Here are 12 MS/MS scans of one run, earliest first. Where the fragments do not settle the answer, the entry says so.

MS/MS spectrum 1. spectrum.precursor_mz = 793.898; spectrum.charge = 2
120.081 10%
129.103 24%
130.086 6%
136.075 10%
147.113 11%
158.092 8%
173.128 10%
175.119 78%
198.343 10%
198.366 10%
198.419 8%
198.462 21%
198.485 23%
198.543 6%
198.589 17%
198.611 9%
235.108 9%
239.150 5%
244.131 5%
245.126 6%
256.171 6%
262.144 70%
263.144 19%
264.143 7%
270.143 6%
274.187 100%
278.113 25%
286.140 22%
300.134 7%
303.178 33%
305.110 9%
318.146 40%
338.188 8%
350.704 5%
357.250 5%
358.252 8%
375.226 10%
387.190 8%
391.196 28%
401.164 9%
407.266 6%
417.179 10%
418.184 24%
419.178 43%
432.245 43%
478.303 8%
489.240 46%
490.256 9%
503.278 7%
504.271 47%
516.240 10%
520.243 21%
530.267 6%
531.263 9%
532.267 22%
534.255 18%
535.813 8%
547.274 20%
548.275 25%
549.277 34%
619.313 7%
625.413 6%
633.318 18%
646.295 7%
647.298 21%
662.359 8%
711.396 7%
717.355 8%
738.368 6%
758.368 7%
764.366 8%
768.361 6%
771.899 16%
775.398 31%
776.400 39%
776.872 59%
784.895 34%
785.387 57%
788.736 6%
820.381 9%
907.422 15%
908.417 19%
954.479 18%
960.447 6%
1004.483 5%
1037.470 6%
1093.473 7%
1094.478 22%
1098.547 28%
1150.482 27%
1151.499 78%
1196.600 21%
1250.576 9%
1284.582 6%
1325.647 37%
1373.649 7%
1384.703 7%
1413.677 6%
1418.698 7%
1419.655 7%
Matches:
  (+57.02)-RANALQNELEESR (tentative)
Explained peaks:
* 175.119 = y1
* 785.387 = p-NH3(2+)
* 1325.647 = b11
* 784.895 = p-H2O(2+)
* 391.196 = y3
* 520.243 = y4
* 1196.600 = b10
* 954.479 = b8
* 633.318 = y5
* 158.092 = y1-NH3
* 1373.649 = y12
* 711.396 = b6
* 245.126 = y2-NH3
* 1004.483 = y8

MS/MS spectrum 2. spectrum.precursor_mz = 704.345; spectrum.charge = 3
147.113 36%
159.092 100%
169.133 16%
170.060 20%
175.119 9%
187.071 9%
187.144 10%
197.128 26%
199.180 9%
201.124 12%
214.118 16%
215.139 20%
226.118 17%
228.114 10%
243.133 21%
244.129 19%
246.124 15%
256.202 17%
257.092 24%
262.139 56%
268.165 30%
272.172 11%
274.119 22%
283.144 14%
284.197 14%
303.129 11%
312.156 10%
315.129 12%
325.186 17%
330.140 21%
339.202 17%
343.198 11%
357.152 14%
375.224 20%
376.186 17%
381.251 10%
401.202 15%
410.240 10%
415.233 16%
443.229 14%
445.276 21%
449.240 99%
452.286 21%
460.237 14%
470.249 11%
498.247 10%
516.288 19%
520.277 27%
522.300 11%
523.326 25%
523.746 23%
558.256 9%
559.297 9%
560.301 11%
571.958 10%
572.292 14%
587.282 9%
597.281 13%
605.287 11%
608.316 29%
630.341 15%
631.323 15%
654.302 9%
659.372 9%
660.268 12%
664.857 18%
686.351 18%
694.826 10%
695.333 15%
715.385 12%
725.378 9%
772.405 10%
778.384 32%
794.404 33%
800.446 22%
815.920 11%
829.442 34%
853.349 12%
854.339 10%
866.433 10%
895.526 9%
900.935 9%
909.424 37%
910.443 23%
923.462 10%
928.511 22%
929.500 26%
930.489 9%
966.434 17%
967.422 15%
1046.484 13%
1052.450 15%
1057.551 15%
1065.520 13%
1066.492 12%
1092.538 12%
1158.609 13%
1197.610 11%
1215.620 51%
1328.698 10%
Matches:
  EHHRLMLKNPADYENDK selected as M+1 (doubtful)
Explained peaks:
* 262.139 = y2
* 147.113 = y1
* 794.404 = b13-H2O(2+)
* 244.129 = y2-H2O
* 376.186 = y3
* 597.281 = y10(2+)
* 854.339 = y7

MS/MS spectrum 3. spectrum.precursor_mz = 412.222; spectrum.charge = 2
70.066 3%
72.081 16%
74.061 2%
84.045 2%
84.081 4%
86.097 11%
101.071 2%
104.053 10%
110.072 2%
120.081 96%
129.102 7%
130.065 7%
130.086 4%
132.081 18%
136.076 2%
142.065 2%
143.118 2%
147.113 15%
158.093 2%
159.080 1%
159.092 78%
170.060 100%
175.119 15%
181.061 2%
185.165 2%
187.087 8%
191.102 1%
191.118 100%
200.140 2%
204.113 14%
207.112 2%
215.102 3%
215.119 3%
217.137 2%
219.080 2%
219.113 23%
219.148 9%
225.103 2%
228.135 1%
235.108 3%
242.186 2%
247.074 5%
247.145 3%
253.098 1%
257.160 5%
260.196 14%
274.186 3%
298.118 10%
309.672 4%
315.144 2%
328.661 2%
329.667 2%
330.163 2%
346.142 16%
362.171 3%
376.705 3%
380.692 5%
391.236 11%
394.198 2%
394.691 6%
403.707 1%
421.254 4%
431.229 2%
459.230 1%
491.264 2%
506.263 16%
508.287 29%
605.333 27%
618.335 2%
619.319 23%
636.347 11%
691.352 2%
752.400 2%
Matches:
  AFVDMLK (confident)
Explained peaks:
* 191.118 = a2
* 120.081 = imm. F
* 605.333 = y5
* 219.113 = b2
* 506.263 = y4
* 72.081 = imm. V
* 346.142 = internal VDM
* 147.113 = y1
* 260.196 = y2
* 391.236 = y3
* 86.097 = imm. L/I
* 104.053 = imm. M
* 219.148 = internal FV-CO
* 129.102 = y1-H2O
* 247.074 = internal DM
* 130.086 = y1-NH3
* 84.081 = imm. K-NH3
* 376.705 = y6(2+)
* 362.171 = internal FVD
* 247.145 = internal FV
* 215.102 = internal VD
* 242.186 = y2-H2O
* 752.400 = y6
* 219.080 = internal DM-CO
* 459.230 = internal VDML
* 403.707 = p-NH3(2+)

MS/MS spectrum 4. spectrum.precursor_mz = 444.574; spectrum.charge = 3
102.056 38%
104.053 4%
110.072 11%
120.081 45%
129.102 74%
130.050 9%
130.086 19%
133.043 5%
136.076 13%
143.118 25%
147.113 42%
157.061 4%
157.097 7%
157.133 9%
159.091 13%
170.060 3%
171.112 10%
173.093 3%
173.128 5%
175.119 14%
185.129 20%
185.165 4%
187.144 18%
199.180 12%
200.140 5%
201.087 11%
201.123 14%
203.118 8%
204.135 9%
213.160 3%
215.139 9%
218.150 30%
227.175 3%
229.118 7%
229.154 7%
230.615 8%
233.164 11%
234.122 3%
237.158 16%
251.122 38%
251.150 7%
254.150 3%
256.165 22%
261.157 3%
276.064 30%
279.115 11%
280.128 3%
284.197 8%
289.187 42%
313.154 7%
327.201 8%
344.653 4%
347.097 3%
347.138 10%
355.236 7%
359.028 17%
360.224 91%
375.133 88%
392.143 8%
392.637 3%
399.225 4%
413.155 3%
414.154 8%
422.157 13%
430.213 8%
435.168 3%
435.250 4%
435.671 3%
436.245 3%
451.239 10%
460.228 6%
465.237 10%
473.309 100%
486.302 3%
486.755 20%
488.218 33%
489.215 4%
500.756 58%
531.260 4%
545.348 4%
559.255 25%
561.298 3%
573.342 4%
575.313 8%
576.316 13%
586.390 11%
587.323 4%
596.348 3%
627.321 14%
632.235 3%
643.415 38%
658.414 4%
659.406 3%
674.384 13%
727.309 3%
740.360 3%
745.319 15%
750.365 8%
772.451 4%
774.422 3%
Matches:
  C(+57.02)DVIAEGIIAAAK selected as M+1 (confident)
Explained peaks:
* 473.309 = y5
* 360.224 = y4
* 375.133 = b3
* 129.102 = y1-H2O
* 289.187 = y3
* 147.113 = y1
* 102.056 = imm. E
* 643.415 = y7
* 488.218 = b4
* 218.150 = y2
* 276.064 = b2
* 143.118 = internal GI-CO
* 559.255 = b5
* 256.165 = internal IAA
* 185.129 = internal IA
* 130.086 = y1-NH3
* 237.158 = y5(2+)
* 745.319 = b7
* 201.123 = y2-NH3
* 199.180 = internal II-CO
* 586.390 = y6
* 201.087 = internal AE
* 171.112 = internal GI
* 347.138 = a3
* 157.133 = internal IA-CO
* 327.201 = internal IAAA
* 284.197 = internal VIA
* 355.236 = internal GIIA
* 133.043 = a1
* 200.140 = y2-H2O
* 185.165 = internal VI-CO
* 531.260 = a5
* 399.225 = internal DVIA
* 772.451 = y8
* 173.093 = internal AE-CO
* 727.309 = b7-H2O
* 227.175 = internal II
* 213.160 = internal VI

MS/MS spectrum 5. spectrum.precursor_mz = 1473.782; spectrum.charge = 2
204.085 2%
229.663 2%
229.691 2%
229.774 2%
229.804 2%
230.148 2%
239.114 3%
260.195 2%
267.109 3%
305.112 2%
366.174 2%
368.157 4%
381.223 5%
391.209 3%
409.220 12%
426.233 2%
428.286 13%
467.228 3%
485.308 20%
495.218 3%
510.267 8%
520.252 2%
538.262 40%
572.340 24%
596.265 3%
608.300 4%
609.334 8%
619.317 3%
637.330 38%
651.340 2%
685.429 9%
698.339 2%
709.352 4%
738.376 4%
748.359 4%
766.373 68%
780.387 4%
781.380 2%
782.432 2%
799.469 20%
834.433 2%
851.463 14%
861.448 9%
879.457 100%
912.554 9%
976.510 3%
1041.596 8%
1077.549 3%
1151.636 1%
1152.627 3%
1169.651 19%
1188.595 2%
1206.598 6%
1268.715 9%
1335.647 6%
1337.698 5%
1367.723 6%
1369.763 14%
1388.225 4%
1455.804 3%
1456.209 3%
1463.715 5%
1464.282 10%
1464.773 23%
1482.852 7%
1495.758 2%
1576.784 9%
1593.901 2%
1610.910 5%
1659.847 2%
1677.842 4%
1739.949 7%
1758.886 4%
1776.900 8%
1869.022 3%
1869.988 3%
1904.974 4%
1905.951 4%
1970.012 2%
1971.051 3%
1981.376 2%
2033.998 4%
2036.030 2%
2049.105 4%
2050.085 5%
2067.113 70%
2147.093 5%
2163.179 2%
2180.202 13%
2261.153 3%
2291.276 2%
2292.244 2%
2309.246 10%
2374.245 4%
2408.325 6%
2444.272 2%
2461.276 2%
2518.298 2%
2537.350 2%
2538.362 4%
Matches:
  GITHEVELPTEEQLTVQEINLSGPALK selected as M+1 (confident)
Explained peaks:
* 879.457 = b8
* 2067.113 = y19
* 766.373 = b7
* 538.262 = b5
* 637.330 = b6
* 572.340 = y6
* 1464.773 = p-NH3(2+)
* 799.469 = y8
* 485.308 = y5
* 1169.651 = y11
* 1369.763 = y13
* 851.463 = a8
* 2180.202 = y20
* 428.286 = y4
* 409.220 = b4
* 1464.282 = p-H2O(2+)
* 2309.246 = y21
* 912.554 = y9
* 1268.715 = y12
* 1576.784 = b14
* 861.448 = b8-H2O
* 685.429 = y7
* 1041.596 = y10
* 510.267 = a5
* 609.334 = a6
* 1776.900 = b16
* 1739.949 = y16
* 1482.852 = y14
* 1206.598 = b11
* 2408.325 = y22
* 1335.647 = b12
* 2050.085 = y19-NH3
* 381.223 = a4
* 1610.910 = y15
* 1463.715 = b13
* 2147.093 = b19
* 1337.698 = y24(2+)
* 368.157 = internal THE
* 738.376 = a7
* 1758.886 = b16-H2O
* 748.359 = b7-H2O
* 2374.245 = b21
* 2538.362 = y23 M+1
* 2033.998 = b18
* 1677.842 = b15
* 2049.105 = y19-H2O
* 1904.974 = b17
* 1388.225 = y25(2+)
* 780.387 = b14-NH3(2+)
* 1152.627 = y11-NH3
* 1869.022 = y17
* 391.209 = b4-H2O
* 267.109 = internal HE
* 619.317 = b6-H2O
* 467.228 = internal THEV
* 976.510 = b9
* 495.218 = internal HEVE
* 2261.153 = b20
* 1077.549 = b10
* 239.114 = internal TH
* 520.252 = b5-H2O
* 2537.350 = y23
* 2461.276 = b22
* 1188.595 = b11-H2O
* 1659.847 = b15-H2O
* 366.174 = internal HEV
* 2518.298 = b23
* 782.432 = y8-NH3
* 698.339 = internal PTEEQL
* 1593.901 = y15-NH3
* 260.195 = y2
* 2163.179 = y20-NH3
* 1151.636 = y11-H2O

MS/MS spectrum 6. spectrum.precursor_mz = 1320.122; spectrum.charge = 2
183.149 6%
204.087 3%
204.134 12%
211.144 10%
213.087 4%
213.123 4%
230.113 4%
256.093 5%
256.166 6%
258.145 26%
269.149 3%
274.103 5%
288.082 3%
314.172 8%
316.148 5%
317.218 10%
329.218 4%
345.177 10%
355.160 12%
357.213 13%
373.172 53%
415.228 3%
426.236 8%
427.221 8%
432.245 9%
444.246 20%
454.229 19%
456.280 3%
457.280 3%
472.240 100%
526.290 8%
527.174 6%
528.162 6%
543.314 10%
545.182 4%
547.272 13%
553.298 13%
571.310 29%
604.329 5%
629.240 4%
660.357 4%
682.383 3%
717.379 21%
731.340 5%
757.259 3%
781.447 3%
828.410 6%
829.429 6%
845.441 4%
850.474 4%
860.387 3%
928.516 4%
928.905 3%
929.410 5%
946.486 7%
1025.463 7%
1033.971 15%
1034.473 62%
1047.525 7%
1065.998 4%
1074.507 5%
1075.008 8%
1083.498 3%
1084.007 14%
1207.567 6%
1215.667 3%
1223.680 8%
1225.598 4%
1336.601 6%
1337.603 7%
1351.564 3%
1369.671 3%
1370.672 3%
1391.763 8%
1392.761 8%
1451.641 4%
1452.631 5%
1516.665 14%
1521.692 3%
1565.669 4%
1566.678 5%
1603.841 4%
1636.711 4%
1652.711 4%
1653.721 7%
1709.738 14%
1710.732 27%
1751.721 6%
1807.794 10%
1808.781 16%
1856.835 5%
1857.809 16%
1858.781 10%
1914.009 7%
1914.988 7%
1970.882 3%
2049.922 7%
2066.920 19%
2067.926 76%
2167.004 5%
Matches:
  VDTGVVPLFGSN(+0.98)DEC(+57.02)TTQGLDDLGK selected as M+1 (tentative)
  VDTGVVPLFGSNDEC(+57.02)TTQGLDDLGK selected as M+2 (tentative)
The 1 Da shift has two readings: isotope or deamidation.
Explained peaks, taking the likeliest candidate:
* 472.240 = b5
* 2067.926 = y19
* 1034.473 = y19(2+)
* 373.172 = b4
* 571.310 = b6
* 1710.732 = y16
* 258.145 = internal TGV
* 717.379 = y7
* 444.246 = a5
* 454.229 = b5-H2O
* 1857.809 = y17
* 1084.007 = y20(2+)
* 357.213 = internal TGVV
* 547.272 = y5
* 553.298 = b6-H2O
* 355.160 = b4-H2O
* 204.134 = y2
* 543.314 = a6
* 211.144 = internal PL
* 345.177 = a4
* 317.218 = y3
* 432.245 = y4
* 1075.008 = y20-H2O(2+)
* 946.486 = y9
* 1337.603 = y12 M+1
* 2049.922 = y19-H2O
* 1047.525 = y10
* 1653.721 = y15
* 1025.463 = y19-H2O(2+)
* 256.166 = internal GVV
* 1207.567 = y11
* 828.410 = y8-NH3
* 183.149 = internal PL-CO
* 1336.601 = y12
* 1566.678 = y14
* 2167.004 = y20
* 274.103 = internal DTG
* 256.093 = internal DTG-H2O
* 316.148 = b3
* 929.410 = y17(2+)
* 1451.641 = y13
* 230.113 = internal TQ
* 845.441 = y8
* 928.516 = b9
* 660.357 = y6
* 1970.882 = y18
* 457.280 = internal VPLF
* 781.447 = b8

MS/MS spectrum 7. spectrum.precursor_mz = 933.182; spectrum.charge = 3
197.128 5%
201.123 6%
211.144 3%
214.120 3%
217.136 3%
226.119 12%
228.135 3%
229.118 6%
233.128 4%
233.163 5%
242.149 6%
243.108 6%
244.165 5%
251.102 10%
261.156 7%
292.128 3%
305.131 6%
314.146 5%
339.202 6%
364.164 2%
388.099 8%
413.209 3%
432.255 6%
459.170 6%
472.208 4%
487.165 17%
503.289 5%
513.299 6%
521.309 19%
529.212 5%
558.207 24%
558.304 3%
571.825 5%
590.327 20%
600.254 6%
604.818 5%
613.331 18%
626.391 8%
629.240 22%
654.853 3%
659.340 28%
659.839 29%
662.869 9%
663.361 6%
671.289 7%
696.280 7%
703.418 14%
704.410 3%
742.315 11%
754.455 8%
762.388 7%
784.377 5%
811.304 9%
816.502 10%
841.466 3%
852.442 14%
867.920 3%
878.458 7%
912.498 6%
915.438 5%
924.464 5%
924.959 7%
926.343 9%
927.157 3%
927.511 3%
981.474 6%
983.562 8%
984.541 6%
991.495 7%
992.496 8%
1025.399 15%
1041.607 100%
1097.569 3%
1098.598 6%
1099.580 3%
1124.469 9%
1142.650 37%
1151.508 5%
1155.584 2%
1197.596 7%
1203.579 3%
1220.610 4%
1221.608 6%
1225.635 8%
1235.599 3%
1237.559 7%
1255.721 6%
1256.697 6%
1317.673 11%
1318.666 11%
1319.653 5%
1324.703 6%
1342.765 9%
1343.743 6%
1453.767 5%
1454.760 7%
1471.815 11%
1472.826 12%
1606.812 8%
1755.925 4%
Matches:
  KLAEALQSAANQVESLTPQLISAGSIR selected as M+2 (confident)
Explained peaks:
* 1041.607 = y10
* 1142.650 = y11
* 590.327 = y6
* 521.309 = y10(2+)
* 613.331 = b12(2+)
* 703.418 = y7
* 1472.826 = y14 M+1
* 1471.815 = y14
* 816.502 = y8
* 1342.765 = y13
* 662.869 = b13(2+)
* 983.562 = b10
* 626.391 = b6
* 754.455 = b7
* 1225.635 = b12
* 762.388 = b15-NH3(2+)
* 1454.760 = y14-NH3
* 1255.721 = y12
* 432.255 = y4
* 1324.703 = b13
* 339.202 = internal PQL
* 912.498 = b9
* 513.299 = b5
* 604.818 = b12-NH3(2+)
* 571.825 = y11(2+)
* 503.289 = y5
* 1453.767 = b14
* 314.146 = internal ANQ
* 927.511 = y9-NH3
* 841.466 = b8

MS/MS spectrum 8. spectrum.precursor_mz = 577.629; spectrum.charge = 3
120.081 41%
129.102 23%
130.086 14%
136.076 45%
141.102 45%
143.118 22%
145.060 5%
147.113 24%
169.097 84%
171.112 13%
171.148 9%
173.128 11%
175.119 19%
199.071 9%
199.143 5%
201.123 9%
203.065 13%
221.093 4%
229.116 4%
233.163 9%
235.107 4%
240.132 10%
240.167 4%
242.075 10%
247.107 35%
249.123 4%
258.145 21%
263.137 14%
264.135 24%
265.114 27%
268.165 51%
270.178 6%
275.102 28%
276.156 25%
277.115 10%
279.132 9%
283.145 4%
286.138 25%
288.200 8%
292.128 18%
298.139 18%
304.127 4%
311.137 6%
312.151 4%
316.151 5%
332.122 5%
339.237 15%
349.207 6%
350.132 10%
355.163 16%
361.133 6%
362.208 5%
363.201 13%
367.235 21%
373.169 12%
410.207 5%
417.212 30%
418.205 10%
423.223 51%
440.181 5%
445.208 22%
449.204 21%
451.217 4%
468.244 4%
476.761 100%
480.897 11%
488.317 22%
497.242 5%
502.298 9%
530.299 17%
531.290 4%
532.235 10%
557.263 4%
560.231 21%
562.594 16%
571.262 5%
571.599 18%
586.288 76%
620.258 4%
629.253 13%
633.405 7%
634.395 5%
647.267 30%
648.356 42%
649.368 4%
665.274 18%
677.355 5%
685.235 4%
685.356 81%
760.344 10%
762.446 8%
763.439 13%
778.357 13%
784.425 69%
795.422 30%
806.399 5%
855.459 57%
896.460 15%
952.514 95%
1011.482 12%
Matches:
  EYGLDSLPAVVYFEK selected as M+1 (confident)
Explained peaks:
* 476.761 = y8(2+)
* 952.514 = y8
* 169.097 = internal PA
* 685.356 = y5
* 586.288 = y4
* 784.425 = y6
* 855.459 = y7
* 423.223 = y3
* 268.165 = internal PAV
* 141.102 = internal PA-CO
* 136.076 = imm. Y
* 120.081 = imm. F
* 647.267 = b6-H2O
* 275.102 = b2-H2O
* 265.114 = a2
* 276.156 = y2
* 286.138 = internal GLD
* 147.113 = y1
* 129.102 = y1-H2O
* 445.208 = b4-H2O
* 143.118 = internal GL-CO
* 258.145 = y2-H2O
* 367.235 = internal PAVV
* 449.204 = internal YGLD
* 560.231 = b5-H2O
* 298.139 = internal LDS-H2O
* 665.274 = b6
* 530.299 = internal PAVVY
* 263.137 = internal VY
* 130.086 = y1-NH3
* 171.112 = internal GL
* 778.357 = b7
* 203.065 = internal DS
* 373.169 = internal GLDS
* 173.128 = internal SL-CO
* 760.344 = b7-H2O
* 350.132 = b3
* 171.148 = internal VV-CO
* 201.123 = internal SL
* 311.137 = internal YF
* 410.207 = internal VYF
* 316.151 = internal LDS
* 440.181 = internal YFE
* 362.208 = internal VVY
* 332.122 = b3-H2O
* 199.143 = internal VV
* 229.116 = internal LD
* 283.145 = internal YF-CO
* 468.244 = y8-NH3(2+)
* 221.093 = internal YG

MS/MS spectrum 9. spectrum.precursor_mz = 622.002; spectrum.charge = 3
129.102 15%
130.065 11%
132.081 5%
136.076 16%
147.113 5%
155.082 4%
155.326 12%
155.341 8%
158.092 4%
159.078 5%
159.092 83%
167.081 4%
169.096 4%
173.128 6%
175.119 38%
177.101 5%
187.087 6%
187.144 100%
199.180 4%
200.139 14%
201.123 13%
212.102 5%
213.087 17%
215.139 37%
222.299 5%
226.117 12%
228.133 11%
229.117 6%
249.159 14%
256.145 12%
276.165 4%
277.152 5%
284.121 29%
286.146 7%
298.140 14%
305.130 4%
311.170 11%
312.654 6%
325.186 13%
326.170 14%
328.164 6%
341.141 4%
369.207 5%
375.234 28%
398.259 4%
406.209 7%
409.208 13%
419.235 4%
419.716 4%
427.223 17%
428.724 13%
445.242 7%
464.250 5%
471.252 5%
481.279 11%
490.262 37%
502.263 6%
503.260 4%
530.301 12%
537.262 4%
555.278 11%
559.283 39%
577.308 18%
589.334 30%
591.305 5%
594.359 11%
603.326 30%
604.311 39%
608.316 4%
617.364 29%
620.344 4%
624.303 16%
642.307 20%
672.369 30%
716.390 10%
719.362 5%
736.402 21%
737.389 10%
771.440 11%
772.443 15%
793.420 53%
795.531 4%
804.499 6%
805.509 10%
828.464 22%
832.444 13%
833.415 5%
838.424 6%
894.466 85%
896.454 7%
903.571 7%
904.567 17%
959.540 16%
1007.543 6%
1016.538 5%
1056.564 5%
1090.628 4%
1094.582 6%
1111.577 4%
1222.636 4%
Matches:
  TLPDLTQSITGFVDSIR selected as M+1 (confident)
Explained peaks:
* 187.144 = a2
* 894.466 = y8
* 793.420 = y7
* 175.119 = y1
* 215.139 = b2
* 490.262 = y4
* 589.334 = y5
* 375.234 = y3
* 736.402 = y6
* 642.307 = internal PDLTQS
* 427.223 = b4
* 326.170 = internal LPD
* 409.208 = b4-H2O
* 555.278 = internal PDLTQ
* 838.424 = b8-H2O
* 1094.582 = y10
* 1007.543 = y9
* 719.362 = y6-NH3
* 1222.636 = y11
* 158.092 = y1-NH3

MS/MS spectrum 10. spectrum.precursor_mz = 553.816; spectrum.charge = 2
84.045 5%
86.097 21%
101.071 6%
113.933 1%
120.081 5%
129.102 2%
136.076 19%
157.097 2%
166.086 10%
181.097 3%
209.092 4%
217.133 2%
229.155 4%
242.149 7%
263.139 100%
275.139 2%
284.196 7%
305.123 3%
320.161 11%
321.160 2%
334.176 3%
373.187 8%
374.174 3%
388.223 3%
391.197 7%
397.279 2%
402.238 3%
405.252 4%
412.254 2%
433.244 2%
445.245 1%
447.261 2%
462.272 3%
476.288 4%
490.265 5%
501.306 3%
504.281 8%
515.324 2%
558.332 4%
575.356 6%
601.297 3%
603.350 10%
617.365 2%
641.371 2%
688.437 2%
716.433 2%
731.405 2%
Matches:
  VGYLGLIQPF (confident)
Explained peaks:
* 263.139 = y2
* 86.097 = imm. L/I
* 136.076 = imm. Y
* 320.161 = b3
* 603.350 = b6
* 166.086 = y1
* 504.281 = y4
* 373.187 = y3-H2O
* 242.149 = internal IQ
* 284.196 = internal LGL
* 391.197 = y3
* 575.356 = a6
* 101.071 = imm. Q
* 120.081 = imm. F
* 84.045 = imm. Q-NH3
* 490.265 = b5
* 405.252 = a4
* 462.272 = a5
* 334.176 = internal GYL
* 374.174 = y3-NH3
* 617.365 = y5
* 412.254 = internal GLIQ
* 716.433 = b7
* 447.261 = internal YLGL
* 129.102 = a2
* 157.097 = b2
* 688.437 = a7
* 397.279 = internal LGLI
* 433.244 = b4

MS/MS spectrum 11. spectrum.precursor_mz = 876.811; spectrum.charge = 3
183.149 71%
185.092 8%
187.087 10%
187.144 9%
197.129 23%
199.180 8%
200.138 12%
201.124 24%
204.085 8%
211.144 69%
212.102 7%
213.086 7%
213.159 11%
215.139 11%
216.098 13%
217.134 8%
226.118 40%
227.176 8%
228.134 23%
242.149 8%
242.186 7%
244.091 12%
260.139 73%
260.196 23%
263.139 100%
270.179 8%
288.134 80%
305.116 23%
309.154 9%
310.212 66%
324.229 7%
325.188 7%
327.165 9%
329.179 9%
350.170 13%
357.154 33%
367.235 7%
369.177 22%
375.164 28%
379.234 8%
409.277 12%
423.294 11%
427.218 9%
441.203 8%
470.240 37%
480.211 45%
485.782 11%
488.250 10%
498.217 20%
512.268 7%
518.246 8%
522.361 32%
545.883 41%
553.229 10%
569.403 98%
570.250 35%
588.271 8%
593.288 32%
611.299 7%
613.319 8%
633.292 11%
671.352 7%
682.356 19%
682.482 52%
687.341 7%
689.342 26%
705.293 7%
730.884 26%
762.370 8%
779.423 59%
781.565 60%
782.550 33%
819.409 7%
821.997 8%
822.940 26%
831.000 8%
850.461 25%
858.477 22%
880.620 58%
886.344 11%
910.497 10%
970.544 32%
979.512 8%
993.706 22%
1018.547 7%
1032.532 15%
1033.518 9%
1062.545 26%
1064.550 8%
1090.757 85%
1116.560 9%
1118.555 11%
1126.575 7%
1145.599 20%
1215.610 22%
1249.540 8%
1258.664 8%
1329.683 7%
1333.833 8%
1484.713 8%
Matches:
  TWSLYSDNPQTNEPLVVLPLVLK selected as M+2 (fairly confident)
Explained peaks:
* 569.403 = y5
* 1090.757 = y10
* 288.134 = b2
* 260.139 = a2
* 310.212 = internal PLV
* 781.565 = y7
* 880.620 = y8
* 682.482 = y6
* 545.883 = y10(2+)
* 470.240 = b4-H2O
* 570.250 = internal PQTNE
* 357.154 = b3-H2O
* 522.361 = internal PLVVL
* 375.164 = b3
* 260.196 = y2
* 993.706 = y9
* 409.277 = internal PLVV
* 633.292 = b5-H2O
* 423.294 = internal VLPL
* 488.250 = b4
* 327.165 = internal PQT
* 309.154 = internal PQT-H2O
* 821.997 = y15-NH3(2+)
* 1333.833 = y12
* 324.229 = internal LPL
* 242.186 = y2-H2O

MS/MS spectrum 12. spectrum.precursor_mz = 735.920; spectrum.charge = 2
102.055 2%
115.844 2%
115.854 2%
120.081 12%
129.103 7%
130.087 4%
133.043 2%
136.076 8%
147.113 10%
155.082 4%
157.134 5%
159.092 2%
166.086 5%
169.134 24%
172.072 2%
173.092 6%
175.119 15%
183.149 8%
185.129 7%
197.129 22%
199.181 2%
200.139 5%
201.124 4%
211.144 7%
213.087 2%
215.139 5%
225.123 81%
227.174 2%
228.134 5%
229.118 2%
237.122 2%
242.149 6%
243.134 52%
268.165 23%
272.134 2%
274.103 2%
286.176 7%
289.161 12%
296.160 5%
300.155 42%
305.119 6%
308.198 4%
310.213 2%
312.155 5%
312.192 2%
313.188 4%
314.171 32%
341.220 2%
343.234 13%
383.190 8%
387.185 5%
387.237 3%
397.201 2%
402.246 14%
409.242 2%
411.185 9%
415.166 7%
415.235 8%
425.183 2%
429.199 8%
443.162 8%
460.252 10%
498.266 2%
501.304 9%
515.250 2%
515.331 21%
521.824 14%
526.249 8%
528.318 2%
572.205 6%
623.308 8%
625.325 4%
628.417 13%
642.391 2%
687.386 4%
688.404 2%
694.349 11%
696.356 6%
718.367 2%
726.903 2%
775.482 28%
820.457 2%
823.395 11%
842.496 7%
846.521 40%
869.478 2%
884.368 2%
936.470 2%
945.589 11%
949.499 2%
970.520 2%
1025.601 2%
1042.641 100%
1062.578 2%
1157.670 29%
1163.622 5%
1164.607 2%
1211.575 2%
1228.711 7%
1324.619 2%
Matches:
  PPLTLEAFTPSGLK (tentative)
Explained peaks:
* 120.081 = imm. F
* 147.113 = y1
* 501.304 = y5
* 129.103 = y1-H2O
* 1163.622 = y11
* 687.386 = y13(2+)
* 308.198 = b3
* 130.087 = y1-NH3
* 820.457 = y8
* 409.242 = b4
* 970.520 = b9
* 949.499 = y9
* 102.055 = imm. E
* 726.903 = p-H2O(2+)
* 869.478 = b8
* 1062.578 = y10

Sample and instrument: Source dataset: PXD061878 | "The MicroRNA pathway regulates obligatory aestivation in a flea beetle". Sample source (organism): Psylliodes chrysocephalus. Sample conditions: material: whole body, adult females (pool of 4). Cleaved with trypsin. Fragmentation: HCD; instrument: Q Exactive.